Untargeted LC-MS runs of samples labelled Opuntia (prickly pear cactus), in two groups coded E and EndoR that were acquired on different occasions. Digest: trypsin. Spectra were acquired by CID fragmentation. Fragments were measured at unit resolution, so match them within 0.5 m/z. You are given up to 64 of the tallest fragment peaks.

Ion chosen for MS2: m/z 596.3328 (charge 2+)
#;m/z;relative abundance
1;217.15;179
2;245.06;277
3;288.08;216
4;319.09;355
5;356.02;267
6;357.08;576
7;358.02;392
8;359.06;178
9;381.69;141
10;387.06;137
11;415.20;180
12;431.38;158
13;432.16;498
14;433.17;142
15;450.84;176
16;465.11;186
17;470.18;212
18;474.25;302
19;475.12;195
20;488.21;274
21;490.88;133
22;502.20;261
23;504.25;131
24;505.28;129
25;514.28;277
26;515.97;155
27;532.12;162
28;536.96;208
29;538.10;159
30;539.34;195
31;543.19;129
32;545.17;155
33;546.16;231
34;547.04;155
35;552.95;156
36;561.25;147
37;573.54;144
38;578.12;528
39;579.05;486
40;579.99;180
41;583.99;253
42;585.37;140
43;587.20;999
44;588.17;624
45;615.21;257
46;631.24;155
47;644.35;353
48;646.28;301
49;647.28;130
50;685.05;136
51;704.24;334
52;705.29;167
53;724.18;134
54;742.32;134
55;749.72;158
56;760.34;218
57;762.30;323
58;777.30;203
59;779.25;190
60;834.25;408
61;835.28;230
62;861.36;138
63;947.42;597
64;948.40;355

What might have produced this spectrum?
LMLGMTILGSR
Confidence: secure, 99%

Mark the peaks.
245.06 b2+, 319.09 y3+, 387.06 a4+, 415.20 b4+, 432.16 y4+, 433.17 y4+ isotope, 474.25 y9++, 545.17 y5+, 546.16 b5+, 587.20 precursor-H2O++, 646.28 y6+, 742.32 b7-H2O+, 760.34 b7+, 777.30 y7+, 834.25 y8+, 835.28 y8+ isotope, 947.42 y9+, 948.40 y9+ isotope

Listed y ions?
y3, y4, y5, y6, y7, y8 and y9.

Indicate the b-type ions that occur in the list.
b2, b4, b5 and b7.

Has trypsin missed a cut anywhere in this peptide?
None present.